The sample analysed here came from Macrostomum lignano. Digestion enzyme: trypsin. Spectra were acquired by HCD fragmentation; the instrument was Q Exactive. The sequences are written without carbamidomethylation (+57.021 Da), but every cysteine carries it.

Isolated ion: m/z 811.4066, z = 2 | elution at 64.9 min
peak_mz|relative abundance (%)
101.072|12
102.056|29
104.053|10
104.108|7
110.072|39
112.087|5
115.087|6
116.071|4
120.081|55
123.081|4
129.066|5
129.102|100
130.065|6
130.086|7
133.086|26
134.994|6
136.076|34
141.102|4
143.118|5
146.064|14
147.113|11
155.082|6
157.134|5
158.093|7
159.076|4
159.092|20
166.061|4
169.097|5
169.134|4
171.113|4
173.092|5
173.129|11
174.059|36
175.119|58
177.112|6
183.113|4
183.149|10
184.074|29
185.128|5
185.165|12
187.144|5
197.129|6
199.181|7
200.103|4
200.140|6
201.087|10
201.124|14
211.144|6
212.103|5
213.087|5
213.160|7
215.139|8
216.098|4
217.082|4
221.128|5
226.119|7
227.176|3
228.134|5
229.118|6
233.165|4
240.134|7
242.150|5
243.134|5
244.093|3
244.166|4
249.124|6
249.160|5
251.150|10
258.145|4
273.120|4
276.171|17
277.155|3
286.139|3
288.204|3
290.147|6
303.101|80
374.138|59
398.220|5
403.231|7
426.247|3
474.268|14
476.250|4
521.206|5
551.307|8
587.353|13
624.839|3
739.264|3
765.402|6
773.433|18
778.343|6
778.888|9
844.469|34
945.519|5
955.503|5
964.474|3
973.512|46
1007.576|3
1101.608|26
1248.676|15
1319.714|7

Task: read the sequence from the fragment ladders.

The precursor ion (m/z 811.4066, charge 2+) has a neutral mass of 1620.799 Da.

y series, read from the C-terminus, starting from water plus a proton (19.018):
y1 175.119: +156.101 = R
y2 290.147: +115.028 = D
y3 403.231: +113.084 = L/I
y4 474.268: +71.037 = A
y5 587.353: +113.085 = L/I
y6 773.433: +186.080 = W
y7 844.469: +71.036 = A
y8 973.512: +129.043 = E
y9 1101.608: +128.096 = K
y10 1248.676: +147.068 = F
y11 1319.714: +71.038 = A
What remains between the final y ion and the whole peptide (MH+)? 302.09 = residues not identified by this step

b series, reading in from the N-terminus, initial value a proton (1.007):
b1 174.059: +173.052 = M with the terminal +42.01
b2 303.101: +129.042 = E
b3 374.138: +71.037 = A
b4 521.206: +147.068 = F
b6 778.343: +257.137 = maybe E + K, or R + T; order not shown

The matching peptide is [Acetyl]-MEAFKEAWLAIDR; 1620.797 Da is its calculated mass. Note that the steps do not separate L from I.

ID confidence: very high, 99%
Explained peaks: immonium E at 102.056 | immonium M at 104.053 | immonium R-NH3 at 112.087 | immonium F at 120.081 | a1 at 146.064 | internal LA-CO at 157.134 | y1-NH3 at 158.093 | immonium W at 159.092 | internal EA-CO at 173.092 | b1 at 174.059 | y1 at 175.119 | internal LA at 185.128 | internal EA at 201.087 | internal ID-CO at 201.124 | internal ID at 229.118 | internal KE-H2O at 240.134 | internal KE at 258.145 | y2-NH3 at 273.120 | internal FK at 276.171 | y2 at 290.147 | b2 at 303.101 | b3 at 374.138 | y3 at 403.231 | y4 at 474.268 | internal EAFK at 476.250 | b4 at 521.206 | y9^2+ at 551.307 | y5 at 587.353 | y10^2+ at 624.839 | y6 at 773.433 | b6 at 778.343 | y7 at 844.469 | y8-H2O at 955.503 | y8 at 973.512 | y9 at 1101.608 | y10 at 1248.676 | y11 at 1319.714